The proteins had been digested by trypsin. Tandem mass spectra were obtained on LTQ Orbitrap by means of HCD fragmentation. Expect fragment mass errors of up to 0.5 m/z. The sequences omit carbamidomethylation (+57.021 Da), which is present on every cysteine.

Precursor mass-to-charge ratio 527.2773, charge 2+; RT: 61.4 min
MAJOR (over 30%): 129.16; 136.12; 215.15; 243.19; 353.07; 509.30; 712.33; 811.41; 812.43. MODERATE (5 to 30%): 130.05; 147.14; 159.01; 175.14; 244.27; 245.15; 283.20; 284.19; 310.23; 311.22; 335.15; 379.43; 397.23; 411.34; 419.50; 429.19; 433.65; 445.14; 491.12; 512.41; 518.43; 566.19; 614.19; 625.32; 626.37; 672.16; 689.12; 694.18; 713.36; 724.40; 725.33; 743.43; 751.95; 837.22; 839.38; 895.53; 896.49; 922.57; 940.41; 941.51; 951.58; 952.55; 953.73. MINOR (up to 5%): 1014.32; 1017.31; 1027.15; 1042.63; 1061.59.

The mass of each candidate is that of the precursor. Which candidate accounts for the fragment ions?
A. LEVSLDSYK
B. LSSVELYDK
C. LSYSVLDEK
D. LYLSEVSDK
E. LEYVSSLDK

A, that is, LEVSLDSYK. Ion matches (b and y): 10 for A, 2 for B, 2 for C, 2 for D and 4 for E.

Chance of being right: 0.99
Peak identities:
811.41	y7
243.19	b2
215.15	a2
712.33	y6
136.12	imm(Y)
129.16	y1-H2O
812.43	y7 isotope
713.36	y6 isotope
147.14	y1
940.41	y8
429.19	b4
397.23	y3
625.32	y5
518.43	precursor-H2O²⁺
941.51	y8 isotope
310.23	y2